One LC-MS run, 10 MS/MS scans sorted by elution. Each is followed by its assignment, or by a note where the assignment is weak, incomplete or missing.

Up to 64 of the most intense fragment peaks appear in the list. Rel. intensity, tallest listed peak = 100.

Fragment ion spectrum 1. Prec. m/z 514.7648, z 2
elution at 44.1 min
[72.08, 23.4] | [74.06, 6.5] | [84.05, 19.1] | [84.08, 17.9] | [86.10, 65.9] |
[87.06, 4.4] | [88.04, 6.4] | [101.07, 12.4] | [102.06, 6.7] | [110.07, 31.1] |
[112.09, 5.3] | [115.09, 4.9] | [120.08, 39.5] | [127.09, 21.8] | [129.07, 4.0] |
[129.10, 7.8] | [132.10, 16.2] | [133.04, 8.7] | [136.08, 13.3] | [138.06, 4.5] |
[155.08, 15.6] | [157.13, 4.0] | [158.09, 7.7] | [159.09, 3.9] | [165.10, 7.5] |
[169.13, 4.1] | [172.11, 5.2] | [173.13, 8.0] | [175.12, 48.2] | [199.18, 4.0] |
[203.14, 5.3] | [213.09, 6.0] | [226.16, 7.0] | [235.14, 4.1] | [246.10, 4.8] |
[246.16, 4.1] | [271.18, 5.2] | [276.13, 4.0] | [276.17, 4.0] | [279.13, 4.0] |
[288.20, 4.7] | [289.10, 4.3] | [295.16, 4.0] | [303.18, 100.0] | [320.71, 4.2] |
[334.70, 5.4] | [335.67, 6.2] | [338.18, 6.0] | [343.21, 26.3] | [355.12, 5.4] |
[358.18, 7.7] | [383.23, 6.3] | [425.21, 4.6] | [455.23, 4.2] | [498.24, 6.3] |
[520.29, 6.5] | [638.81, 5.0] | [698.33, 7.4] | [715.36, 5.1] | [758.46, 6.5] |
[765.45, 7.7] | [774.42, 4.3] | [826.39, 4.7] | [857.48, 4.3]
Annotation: 86.10 -> imm(L/I), 110.07 -> imm(H), 72.08 -> imm(V), 84.05 -> imm(Q-17), 132.10 -> y1, 101.07 -> imm(Q), 133.04 -> imm(C(cam)), 173.13 -> a2, 698.33 -> b6, 520.29 -> b5-18, 74.06 -> a1, 338.18 -> b3, 203.14 -> y2, 826.39 -> b7, 425.21 -> b4
Candidate: TVHSLC[Carbamidomethyl]QAL (prob. 70%)

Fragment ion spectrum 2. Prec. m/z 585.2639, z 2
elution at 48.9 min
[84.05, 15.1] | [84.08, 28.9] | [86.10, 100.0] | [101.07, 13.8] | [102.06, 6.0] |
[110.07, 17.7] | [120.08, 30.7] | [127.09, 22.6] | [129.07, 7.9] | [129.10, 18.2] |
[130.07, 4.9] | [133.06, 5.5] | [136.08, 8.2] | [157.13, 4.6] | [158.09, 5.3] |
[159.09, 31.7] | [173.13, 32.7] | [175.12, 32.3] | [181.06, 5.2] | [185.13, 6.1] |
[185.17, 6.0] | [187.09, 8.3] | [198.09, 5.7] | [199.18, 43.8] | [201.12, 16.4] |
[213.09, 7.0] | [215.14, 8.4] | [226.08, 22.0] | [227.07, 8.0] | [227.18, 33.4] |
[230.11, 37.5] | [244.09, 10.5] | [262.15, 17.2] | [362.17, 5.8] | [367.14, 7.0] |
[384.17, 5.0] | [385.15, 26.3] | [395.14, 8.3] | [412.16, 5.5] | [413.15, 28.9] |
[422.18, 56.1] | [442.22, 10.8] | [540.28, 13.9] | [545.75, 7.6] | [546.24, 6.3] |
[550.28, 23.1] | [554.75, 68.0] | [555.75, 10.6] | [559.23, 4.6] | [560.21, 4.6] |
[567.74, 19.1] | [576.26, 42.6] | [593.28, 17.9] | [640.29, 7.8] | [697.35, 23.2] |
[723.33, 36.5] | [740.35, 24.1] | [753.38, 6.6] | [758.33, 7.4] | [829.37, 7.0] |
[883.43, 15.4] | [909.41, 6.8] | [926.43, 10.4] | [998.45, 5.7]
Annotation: 422.18 -> y3, 576.26 -> precursor-18^2, 723.33 -> y5-17, 175.12 -> y1, 159.09 -> imm(W), 120.08 -> imm(F), 413.15 -> b3-17, 740.35 -> y5, 226.08 -> b2-18, 593.28 -> y4, 262.15 -> y2, 84.05 -> imm(Q-17), 101.07 -> a1, 244.09 -> b2, 926.43 -> y6, 227.07 -> b2-17, 909.41 -> y6-17, 362.17 -> y5-17^2, 412.16 -> b3-18, 158.09 -> y1-17, 560.21 -> b4-17, 559.23 -> b4-18
Candidate: QDWFK[Carbamyl]C[Carbamidomethyl]SR (prob. 90%)
Formula: C50H72N16O15S

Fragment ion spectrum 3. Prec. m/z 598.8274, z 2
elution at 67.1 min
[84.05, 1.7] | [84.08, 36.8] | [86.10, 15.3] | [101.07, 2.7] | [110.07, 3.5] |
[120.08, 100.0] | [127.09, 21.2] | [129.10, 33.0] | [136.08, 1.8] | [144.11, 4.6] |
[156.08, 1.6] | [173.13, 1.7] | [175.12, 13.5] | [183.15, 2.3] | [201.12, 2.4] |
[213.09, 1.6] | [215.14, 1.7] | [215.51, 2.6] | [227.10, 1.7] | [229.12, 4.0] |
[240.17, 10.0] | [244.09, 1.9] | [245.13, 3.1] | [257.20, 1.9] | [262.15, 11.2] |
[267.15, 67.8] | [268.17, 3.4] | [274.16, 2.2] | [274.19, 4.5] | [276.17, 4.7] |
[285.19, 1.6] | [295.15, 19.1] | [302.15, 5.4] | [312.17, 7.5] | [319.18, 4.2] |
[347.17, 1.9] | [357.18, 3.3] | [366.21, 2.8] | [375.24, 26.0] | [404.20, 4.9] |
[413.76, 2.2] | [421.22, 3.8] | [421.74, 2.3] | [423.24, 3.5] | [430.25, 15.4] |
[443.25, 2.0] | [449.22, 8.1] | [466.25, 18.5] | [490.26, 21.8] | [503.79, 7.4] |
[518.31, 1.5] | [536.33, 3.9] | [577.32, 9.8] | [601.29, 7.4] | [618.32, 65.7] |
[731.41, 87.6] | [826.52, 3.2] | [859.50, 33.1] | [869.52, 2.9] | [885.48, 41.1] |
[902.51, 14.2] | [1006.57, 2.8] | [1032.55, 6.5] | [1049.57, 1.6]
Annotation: 120.08 -> imm(F), 731.41 -> y6, 267.15 -> a2, 618.32 -> y5, 885.48 -> y7-17, 375.24 -> y3, 490.26 -> y4, 295.15 -> b2, 466.25 -> b3, 86.10 -> imm(L/I), 902.51 -> y7, 175.12 -> y1, 262.15 -> y2, 449.22 -> b3-17, 601.29 -> y5-17, 1032.55 -> y8-17, 319.18 -> internal FK[Carbamyl], 229.12 -> internal DI, 357.18 -> internal IQD, 245.13 -> y2-17, 366.21 -> y6^2, 101.07 -> imm(Q), 201.12 -> internal IS, 443.25 -> y7-17^2, 257.20 -> internal K[Carbamyl]I-28, 244.09 -> internal QD, 84.05 -> imm(Q-17), 173.13 -> internal IS-28, 1049.57 -> y8, 285.19 -> internal K[Carbamyl]I
Candidate: FFK[Carbamyl]IQDISR (prob. 80%); else FFK[Carbamyl]LQDISR (prob. 5%)
The I/L forms fit the peaks equally well.

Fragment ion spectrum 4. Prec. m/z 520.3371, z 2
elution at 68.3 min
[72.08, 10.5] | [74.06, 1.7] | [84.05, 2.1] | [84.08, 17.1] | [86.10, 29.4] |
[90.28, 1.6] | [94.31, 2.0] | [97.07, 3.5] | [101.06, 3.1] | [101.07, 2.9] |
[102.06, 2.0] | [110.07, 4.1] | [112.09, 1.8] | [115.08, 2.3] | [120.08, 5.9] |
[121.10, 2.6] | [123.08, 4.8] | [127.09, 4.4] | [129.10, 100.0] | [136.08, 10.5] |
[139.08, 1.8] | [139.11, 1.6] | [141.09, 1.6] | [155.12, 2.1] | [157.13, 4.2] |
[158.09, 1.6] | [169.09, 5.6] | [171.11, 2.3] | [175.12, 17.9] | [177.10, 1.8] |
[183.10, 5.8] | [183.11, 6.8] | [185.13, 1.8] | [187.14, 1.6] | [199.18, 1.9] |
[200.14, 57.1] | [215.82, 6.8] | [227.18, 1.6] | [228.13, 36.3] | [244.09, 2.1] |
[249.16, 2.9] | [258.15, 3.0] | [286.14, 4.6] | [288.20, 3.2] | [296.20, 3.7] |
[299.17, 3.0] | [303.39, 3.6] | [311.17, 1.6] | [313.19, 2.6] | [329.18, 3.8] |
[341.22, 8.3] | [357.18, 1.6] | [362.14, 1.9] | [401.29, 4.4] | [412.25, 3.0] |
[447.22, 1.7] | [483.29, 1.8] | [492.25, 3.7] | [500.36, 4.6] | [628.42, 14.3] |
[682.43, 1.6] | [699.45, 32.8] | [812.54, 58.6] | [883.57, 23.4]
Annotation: 129.10 -> a1, 812.54 -> y7, 200.14 -> a2, 228.13 -> b2, 699.45 -> y6, 86.10 -> imm(L/I), 883.57 -> y8, 175.12 -> y1, 628.42 -> y5, 72.08 -> imm(V), 341.22 -> b3, 500.36 -> y4, 401.29 -> y3, 157.13 -> internal AL-28, 288.20 -> y2, 412.25 -> b4, 299.17 -> internal AQV, 101.07 -> imm(Q), 313.19 -> internal LAQ, 84.05 -> imm(Q-17), 199.18 -> internal LI-28, 185.13 -> internal AL, 112.09 -> imm(R-17), 227.18 -> internal LI, 158.09 -> y1-17, 682.43 -> y6-17
Candidate: [Carbamidomethyl]-VALAQVLIR (prob. 85%)
Formula: C47H86N14O12

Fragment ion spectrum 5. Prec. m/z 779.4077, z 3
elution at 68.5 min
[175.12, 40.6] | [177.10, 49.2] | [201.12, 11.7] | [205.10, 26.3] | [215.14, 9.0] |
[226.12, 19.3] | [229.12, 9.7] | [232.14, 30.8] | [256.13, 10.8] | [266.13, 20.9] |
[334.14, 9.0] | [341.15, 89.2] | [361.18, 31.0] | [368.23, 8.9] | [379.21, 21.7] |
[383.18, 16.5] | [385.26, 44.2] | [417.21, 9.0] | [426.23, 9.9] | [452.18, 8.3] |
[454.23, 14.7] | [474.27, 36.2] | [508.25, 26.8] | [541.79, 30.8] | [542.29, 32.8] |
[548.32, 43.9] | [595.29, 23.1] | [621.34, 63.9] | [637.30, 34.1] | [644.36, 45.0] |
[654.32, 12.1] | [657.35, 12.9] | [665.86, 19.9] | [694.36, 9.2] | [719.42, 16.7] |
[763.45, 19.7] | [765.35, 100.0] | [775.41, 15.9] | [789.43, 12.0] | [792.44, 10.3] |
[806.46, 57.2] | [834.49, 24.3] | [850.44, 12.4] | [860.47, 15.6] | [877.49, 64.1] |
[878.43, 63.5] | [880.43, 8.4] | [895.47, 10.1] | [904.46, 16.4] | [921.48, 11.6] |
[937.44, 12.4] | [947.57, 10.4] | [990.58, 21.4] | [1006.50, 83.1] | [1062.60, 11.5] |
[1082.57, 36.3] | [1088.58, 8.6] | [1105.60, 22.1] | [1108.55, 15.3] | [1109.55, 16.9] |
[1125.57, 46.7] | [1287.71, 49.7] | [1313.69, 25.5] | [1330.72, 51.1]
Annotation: 765.35 -> b7, 341.15 -> internal PGAD, 1006.50 -> b9, 877.49 -> y7, 806.46 -> y6, 1330.72 -> y12, 385.26 -> y3, 548.32 -> y4, 175.12 -> y1, 637.30 -> b6, 508.25 -> b5, 1313.69 -> y12-17, 1105.60 -> y9, 379.21 -> b4, 990.58 -> y8, 266.13 -> b3, 665.86 -> y12^2, 226.12 -> internal QP, 719.42 -> y5, 383.18 -> b7^2, 860.47 -> y7-17, 454.23 -> internal PGADL, 657.35 -> y12-17^2, 789.43 -> y6-17, 201.12 -> internal DL-28, 229.12 -> internal DL, 368.23 -> y3-17, 1088.58 -> y9-17
Candidate: AGHLEEQIQPGADLASK[Carbamyl]YPLR (prob. 90%)
Formula: C102H162N30O33

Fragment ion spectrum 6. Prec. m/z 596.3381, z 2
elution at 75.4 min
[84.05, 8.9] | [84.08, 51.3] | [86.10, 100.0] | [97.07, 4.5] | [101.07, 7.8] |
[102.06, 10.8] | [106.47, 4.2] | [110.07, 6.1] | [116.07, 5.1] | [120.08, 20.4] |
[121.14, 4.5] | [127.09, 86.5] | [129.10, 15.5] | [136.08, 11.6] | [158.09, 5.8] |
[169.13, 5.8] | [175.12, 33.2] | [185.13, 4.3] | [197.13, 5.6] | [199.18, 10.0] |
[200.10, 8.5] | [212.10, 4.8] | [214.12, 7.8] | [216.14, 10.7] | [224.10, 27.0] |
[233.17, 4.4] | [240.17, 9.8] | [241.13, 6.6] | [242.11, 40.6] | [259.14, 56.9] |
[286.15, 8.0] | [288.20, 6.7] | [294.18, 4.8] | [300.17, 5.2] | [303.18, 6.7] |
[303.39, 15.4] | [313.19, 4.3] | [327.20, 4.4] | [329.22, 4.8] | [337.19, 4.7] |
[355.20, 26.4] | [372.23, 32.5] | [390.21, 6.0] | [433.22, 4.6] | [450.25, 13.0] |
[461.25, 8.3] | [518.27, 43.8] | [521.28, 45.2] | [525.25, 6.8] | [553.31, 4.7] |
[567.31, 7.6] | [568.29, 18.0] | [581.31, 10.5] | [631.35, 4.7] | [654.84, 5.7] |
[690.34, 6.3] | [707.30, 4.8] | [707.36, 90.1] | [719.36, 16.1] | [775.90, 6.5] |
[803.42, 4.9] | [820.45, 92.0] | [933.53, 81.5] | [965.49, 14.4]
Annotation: 86.10 -> imm(L/I), 820.45 -> y6, 707.36 -> y5, 933.53 -> y7, 259.14 -> b2, 521.28 -> y4, 242.11 -> b2-17, 175.12 -> y1, 372.23 -> b3, 355.20 -> b3-17, 120.08 -> imm(F), 450.25 -> y3, 84.05 -> imm(Q-17), 286.15 -> y2-17, 101.07 -> imm(Q), 303.18 -> y2, 241.13 -> b2-18, 690.34 -> y5-17, 158.09 -> y1-17, 300.17 -> internal LW, 803.42 -> y6-17, 433.22 -> y3-17
Candidate: SK[Carbamyl]ILWAFQR (prob. 85%); else [Carbamyl]-SKILWAFQR (prob. 5%)
The peaks do not settle the modification site.
Formula: C56H86N16O13

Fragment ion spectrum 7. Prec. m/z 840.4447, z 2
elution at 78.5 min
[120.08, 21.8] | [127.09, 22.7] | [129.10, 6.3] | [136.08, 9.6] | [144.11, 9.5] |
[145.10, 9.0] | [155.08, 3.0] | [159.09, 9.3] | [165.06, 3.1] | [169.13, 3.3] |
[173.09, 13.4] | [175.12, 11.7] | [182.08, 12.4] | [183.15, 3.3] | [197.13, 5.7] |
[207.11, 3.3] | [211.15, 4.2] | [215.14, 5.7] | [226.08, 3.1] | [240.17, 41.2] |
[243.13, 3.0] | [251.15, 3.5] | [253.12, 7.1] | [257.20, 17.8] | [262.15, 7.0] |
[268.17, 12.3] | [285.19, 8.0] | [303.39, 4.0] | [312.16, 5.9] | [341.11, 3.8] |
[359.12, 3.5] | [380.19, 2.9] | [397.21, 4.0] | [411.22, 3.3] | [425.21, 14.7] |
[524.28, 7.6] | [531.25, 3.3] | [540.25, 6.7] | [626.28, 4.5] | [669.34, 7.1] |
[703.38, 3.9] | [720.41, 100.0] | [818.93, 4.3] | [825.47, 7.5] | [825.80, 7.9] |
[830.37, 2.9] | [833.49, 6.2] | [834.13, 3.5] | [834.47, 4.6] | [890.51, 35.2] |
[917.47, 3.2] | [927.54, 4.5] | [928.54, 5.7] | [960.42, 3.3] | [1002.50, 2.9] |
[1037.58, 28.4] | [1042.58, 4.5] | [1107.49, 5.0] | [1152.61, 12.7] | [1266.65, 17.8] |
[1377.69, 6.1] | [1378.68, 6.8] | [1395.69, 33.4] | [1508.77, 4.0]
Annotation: 720.41 -> y6, 890.51 -> y8, 1395.69 -> y12, 1037.58 -> y9, 120.08 -> imm(F), 1266.65 -> y11, 257.20 -> a2, 425.21 -> y3, 1152.61 -> y10, 268.17 -> b2-17, 175.12 -> y1, 136.08 -> imm(Y), 144.11 -> a1, 285.19 -> b2, 524.28 -> y4, 262.15 -> y2, 1378.68 -> y12-17, 833.49 -> y7, 1377.69 -> y12-18, 215.14 -> internal IE-28, 197.13 -> internal PV, 626.28 -> b5-17, 211.15 -> internal IP, 397.21 -> b3-17, 1508.77 -> y13, 703.38 -> y6-17, 341.11 -> internal END-18, 359.12 -> internal END, 169.13 -> internal PV-28, 183.15 -> internal IP-28, 243.13 -> internal IE, 830.37 -> b7-17
Candidate: K[Carbamyl]IENDFGIPVVYSR (prob. 85%)
Formula: C76H118N20O23

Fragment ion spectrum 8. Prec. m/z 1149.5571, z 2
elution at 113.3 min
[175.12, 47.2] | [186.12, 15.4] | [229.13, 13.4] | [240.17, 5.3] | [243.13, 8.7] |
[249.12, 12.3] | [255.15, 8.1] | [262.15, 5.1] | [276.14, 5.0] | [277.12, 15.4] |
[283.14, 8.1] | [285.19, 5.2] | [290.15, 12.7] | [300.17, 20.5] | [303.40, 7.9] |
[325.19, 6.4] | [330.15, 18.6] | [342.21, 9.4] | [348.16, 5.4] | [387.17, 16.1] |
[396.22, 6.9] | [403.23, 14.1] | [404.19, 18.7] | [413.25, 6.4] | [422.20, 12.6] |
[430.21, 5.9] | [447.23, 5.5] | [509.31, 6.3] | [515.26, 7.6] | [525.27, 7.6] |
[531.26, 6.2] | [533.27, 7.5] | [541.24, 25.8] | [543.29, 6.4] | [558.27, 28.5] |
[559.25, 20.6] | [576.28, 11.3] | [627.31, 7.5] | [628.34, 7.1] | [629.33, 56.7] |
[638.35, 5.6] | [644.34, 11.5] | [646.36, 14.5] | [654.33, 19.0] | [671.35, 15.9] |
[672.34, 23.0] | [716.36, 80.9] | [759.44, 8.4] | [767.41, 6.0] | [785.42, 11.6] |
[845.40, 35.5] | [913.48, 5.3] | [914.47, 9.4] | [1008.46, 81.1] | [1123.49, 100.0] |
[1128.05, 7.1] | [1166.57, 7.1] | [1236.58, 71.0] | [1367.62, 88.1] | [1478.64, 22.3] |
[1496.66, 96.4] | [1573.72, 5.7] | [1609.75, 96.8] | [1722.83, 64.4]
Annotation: 1123.49 -> y9, 1609.75 -> y13, 1496.66 -> y12, 1367.62 -> y11, 1008.46 -> y8, 716.36 -> y6, 1236.58 -> y10, 1722.83 -> y14, 629.33 -> y5, 175.12 -> y1, 845.40 -> y7, 558.27 -> b5-18, 672.34 -> b6-17, 1478.64 -> y12-18, 559.25 -> b5-17, 300.17 -> internal AGK[Carbamyl], 330.15 -> b3-18, 387.17 -> b4-18, 671.35 -> b6-18, 277.12 -> b2, 403.23 -> y3, 229.13 -> internal GK[Carbamyl], 290.15 -> y2, 249.12 -> a2, 785.42 -> b7-17, 576.28 -> b5, 914.47 -> b8-17, 342.21 -> internal GK[Carbamyl]L, 243.13 -> internal LE, 413.25 -> internal AGK[Carbamyl]L, 447.23 -> internal FAGK[Carbamyl], 348.16 -> b3, 913.48 -> b8-18, 285.19 -> internal K[Carbamyl]L, 276.14 -> internal FAG
Candidate: EFAGK[Carbamyl]LLEMIDYESPEIDR (prob. 90%)
Formula: C101H156N24O35S

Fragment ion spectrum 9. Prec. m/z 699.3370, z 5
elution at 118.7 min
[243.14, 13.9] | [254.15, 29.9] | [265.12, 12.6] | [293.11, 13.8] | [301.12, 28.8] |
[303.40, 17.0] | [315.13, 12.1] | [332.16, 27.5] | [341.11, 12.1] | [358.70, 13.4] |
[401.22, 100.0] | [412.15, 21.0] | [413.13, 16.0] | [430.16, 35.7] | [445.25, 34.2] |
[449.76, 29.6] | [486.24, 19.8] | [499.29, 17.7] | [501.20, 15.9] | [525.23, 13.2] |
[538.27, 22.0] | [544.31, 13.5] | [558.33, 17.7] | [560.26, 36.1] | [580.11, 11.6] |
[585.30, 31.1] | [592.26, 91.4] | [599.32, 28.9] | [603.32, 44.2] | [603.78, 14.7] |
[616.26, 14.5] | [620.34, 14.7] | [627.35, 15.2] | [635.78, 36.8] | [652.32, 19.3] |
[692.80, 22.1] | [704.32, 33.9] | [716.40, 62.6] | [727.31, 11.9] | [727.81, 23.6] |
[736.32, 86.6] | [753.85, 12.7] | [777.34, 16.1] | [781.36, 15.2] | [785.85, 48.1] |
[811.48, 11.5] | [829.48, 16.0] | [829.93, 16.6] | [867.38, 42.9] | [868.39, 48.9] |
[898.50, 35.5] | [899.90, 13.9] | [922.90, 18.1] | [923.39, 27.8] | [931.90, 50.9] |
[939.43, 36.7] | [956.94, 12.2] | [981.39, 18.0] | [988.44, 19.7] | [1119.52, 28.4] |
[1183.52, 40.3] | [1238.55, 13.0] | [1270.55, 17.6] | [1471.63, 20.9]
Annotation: 401.22 -> y3, 592.26 -> y10^2, 736.32 -> y13^2, 716.40 -> b7, 931.90 -> y16^2, 868.39 -> y7, 785.85 -> y14^2, 603.32 -> b6, 867.38 -> y15^2, 1183.52 -> y10, 635.78 -> y11^2, 939.43 -> y8, 560.26 -> y10-64^2, 430.16 -> internal AEND, 898.50 -> b9-18, 445.25 -> internal PAYL, 704.32 -> y13-64^2, 585.30 -> b6-18, 254.15 -> b3-18, 301.12 -> internal NDA, 1119.52 -> y10-64, 923.39 -> y16-17^2, 332.16 -> internal PAY, 727.81 -> y13-17^2, 692.80 -> y12^2, 538.27 -> y4, 1471.63 -> y13, 988.44 -> y17^2, 652.32 -> y5, 922.90 -> y16-18^2, 558.33 -> internal PAYLI, 1270.55 -> y11, 777.34 -> y14-17^2, 829.48 -> b8, 781.36 -> y6, 603.78 -> y11-64^2, 243.14 -> internal IE, 899.90 -> y16-64^2, 293.11 -> internal EY, 1238.55 -> y22^2, 753.85 -> y14-64^2, 265.12 -> internal EY-28, 315.13 -> internal AEN, 727.31 -> y13-18^2, 811.48 -> b8-18
Candidate: VTAPAYLISVAENDAIEYVSNSPM[Oxidation]ASENHPER via the M+2 peak (prob. 95%)
Formula: C150H232N40O54S

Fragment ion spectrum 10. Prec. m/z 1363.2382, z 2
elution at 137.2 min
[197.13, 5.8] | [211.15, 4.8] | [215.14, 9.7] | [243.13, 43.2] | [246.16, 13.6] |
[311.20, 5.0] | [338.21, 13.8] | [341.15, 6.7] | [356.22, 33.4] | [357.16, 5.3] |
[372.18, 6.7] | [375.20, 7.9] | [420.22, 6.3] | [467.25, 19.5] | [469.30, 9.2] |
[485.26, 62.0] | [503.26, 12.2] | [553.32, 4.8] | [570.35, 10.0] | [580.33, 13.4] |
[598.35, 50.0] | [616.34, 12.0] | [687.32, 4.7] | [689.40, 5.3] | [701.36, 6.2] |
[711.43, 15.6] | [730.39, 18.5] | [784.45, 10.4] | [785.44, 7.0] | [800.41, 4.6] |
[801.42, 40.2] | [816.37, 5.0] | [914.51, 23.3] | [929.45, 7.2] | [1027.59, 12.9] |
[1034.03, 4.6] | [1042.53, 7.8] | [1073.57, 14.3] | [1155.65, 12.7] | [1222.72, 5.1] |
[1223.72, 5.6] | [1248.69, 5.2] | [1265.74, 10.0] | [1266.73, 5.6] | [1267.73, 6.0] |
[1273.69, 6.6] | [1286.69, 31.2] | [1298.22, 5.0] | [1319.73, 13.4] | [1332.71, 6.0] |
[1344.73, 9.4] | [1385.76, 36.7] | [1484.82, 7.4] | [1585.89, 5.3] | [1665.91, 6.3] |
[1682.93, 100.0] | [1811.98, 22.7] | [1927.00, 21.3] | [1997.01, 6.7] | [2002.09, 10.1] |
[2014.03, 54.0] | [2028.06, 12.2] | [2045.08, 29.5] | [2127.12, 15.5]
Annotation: 1682.93 -> y15, 485.26 -> b4, 2014.03 -> y18, 598.35 -> b5, 243.13 -> b2, 801.42 -> y7, 1385.76 -> y12, 356.22 -> b3, 1286.69 -> y11, 914.51 -> y8, 1811.98 -> y16, 1927.00 -> y17, 467.25 -> b4-18, 730.39 -> y6, 711.43 -> b6, 2127.12 -> y19, 338.21 -> b3-18, 246.16 -> y2, 580.33 -> b5-18, 1027.59 -> y9, 1155.65 -> y10, 503.26 -> y4, 616.34 -> y5, 570.35 -> a5, 215.14 -> a2, 469.30 -> internal IIEL, 375.20 -> y3, 1042.53 -> b9, 1484.82 -> y13, 1997.01 -> y18-17, 1665.91 -> y15-17, 1585.89 -> y14, 1298.22 -> y23^2
Candidate: EIIELISDEPTVVMQLIANLQEAR via the M+1 peak (prob. 99%)
Formula: C119H202N30O40S

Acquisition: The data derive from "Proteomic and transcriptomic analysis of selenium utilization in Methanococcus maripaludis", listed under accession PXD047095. The sample material stems from Methanococcus maripaludis. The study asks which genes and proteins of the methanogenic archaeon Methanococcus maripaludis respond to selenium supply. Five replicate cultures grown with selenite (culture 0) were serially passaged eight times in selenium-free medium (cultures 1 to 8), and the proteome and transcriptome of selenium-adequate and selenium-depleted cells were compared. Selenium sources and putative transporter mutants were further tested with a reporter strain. Recorded for this sample: strain: JJ (DSM 2067); genome: CP026606; material: cells; medium: McSe medium. Cleaved with trypsin. The instrument was Q Exactive, and the fragmentation method was HCD.